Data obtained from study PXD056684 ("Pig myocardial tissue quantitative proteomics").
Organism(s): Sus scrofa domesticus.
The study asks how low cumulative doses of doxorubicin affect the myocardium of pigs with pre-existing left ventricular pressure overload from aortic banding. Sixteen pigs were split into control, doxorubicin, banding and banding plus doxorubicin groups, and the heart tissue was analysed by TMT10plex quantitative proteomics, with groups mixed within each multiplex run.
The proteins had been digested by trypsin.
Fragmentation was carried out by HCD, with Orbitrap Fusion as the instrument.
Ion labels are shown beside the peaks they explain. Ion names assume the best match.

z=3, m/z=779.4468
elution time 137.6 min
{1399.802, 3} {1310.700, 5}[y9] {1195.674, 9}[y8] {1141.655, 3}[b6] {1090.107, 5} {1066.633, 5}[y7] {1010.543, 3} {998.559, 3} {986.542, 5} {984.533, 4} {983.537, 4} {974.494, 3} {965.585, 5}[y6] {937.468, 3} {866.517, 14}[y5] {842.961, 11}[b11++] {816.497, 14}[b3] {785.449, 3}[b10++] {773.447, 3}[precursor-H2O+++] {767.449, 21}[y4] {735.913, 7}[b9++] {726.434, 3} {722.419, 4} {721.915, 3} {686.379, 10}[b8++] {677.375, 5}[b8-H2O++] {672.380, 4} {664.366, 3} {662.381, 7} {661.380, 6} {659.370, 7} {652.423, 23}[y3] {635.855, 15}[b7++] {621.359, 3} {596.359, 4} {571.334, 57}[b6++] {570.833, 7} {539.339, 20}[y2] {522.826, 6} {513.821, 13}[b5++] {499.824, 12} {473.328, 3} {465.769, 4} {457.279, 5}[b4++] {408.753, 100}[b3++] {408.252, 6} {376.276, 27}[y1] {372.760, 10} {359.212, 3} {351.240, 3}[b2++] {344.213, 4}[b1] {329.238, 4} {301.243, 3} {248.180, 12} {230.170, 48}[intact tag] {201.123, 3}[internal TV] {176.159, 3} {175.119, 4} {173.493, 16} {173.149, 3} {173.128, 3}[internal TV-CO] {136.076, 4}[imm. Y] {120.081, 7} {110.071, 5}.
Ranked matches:
1. (+229.16)-NK(+229.16)DPLN(+0.98)ETVVDLYK(+229.16) - 99%
Mods: a TMT 6/10/11-plex tag on the N-terminus, a TMT 6/10/11-plex tag on K2, deamidation on N6 and a TMT 6/10/11-plex tag on K14
Formula: C97[13C]12H177N20[15N]3O32
Cleavages seen: 13 of 13
Neutral mass: 2335.319 Da